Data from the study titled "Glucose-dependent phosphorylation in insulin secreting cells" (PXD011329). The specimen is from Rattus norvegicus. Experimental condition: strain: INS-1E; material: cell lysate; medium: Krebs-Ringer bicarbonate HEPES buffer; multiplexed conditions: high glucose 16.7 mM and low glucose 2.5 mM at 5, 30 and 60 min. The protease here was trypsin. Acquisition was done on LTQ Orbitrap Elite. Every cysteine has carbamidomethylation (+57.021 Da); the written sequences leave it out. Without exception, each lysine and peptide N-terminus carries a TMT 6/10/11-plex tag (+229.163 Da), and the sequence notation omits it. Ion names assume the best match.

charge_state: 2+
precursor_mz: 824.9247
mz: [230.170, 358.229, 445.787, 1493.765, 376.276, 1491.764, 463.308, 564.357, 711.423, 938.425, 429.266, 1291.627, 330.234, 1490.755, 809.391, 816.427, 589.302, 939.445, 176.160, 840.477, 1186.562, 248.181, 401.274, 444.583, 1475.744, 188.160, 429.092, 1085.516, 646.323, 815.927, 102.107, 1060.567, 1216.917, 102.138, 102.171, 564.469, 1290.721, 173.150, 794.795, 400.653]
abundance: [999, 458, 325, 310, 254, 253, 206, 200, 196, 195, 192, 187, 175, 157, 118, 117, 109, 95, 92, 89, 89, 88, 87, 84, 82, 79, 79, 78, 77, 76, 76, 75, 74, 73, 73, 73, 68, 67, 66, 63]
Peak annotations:
| m/z | ion |
|---|---|
| 376.276 | y1+ +K |
| 463.308 | y2+ +S |
| 564.357 | y3+ +T |
| 711.423 | y4+ +F |
| 840.477 | y5+ +E |
| 1060.567 | y7+ +GY |
| 1291.627 | y9+ +AC |
| 358.229 | b1+ +Q |
| 429.266 | b2+ +A |
| 589.302 | b3+ +C |
| 646.323 | b4+ +G |
| 809.391 | b5+ +Y |
| 938.425 | b6+ +E |
| 1186.562 | b8+ +FT |
| 330.234 | a1+ |
| 401.274 | a2+ |
| 815.927 | precursor-H2O++ |
| 816.427 | precursor-NH3++ |
| 230.170 | intact tag |
Proposed peptide: QACGYEFTSK (confident, 99%)
Precursor error: +1.0 ppm
Share of listed intensity explained: 62%
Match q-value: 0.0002
Neutral mass: 1647.835 Da